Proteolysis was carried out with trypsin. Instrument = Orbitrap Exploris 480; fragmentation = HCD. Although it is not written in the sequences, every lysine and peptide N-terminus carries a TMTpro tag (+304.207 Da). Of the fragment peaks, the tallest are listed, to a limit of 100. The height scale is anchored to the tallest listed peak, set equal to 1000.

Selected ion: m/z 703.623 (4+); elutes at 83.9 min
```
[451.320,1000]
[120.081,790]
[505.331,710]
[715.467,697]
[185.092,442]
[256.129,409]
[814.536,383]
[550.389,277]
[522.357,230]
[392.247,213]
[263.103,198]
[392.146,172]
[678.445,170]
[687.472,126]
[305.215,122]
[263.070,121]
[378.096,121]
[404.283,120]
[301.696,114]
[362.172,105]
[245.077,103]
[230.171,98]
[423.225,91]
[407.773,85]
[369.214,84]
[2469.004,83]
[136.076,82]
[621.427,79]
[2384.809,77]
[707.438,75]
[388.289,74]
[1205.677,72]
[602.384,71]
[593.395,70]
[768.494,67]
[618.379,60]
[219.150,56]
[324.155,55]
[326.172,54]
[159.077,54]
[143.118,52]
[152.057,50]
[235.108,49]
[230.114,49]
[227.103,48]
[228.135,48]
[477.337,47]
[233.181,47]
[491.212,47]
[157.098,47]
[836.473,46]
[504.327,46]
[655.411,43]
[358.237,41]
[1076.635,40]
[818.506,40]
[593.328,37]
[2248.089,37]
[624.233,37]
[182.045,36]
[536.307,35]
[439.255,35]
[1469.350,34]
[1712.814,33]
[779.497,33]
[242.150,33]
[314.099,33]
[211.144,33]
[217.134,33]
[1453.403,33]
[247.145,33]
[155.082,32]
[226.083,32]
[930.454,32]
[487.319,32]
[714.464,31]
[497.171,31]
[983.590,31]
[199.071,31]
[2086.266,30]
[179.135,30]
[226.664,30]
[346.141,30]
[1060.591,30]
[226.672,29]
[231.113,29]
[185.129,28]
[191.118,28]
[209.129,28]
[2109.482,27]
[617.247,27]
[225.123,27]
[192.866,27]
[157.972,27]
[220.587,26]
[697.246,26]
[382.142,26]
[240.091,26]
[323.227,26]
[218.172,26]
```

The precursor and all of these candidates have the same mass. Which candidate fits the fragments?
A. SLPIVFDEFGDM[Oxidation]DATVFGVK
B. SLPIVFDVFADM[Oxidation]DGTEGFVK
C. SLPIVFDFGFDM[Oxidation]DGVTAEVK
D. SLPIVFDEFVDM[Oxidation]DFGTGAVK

D. How many b and y ions does each candidate match? 9 for A, 8 for B, 8 for C and 13 for D.

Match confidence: secure
Annotated peaks:
- imm(F), 120.081
- GT internal, 159.077
- LP internal, 211.144
- VF-28 internal, 219.150
- GAV internal, 228.135
- TGA internal, 230.114
- FD-28 internal, 235.108
- DE internal, 245.077
- VF internal, 247.145
- DM[Oxidation] internal, 263.070
- FD internal, 263.103
- whole tag, 305.215
- VFD internal, 362.172
- DM[Oxidation]D internal, 378.096
- FDE internal, 392.146
- b1, 392.247
- y1, 451.320
- a2, 477.337
- b2-18, 487.319
- VFDE internal, 491.212
- b2, 505.331
- y2, 550.389
- b3, 602.384
- y3, 621.427
- y4, 678.445
- a4, 687.472
- b4, 715.467
- y5, 779.497
- b5, 814.536
- y6-18, 818.506
- y7, 983.590
- b7, 1076.635
- b8, 1205.677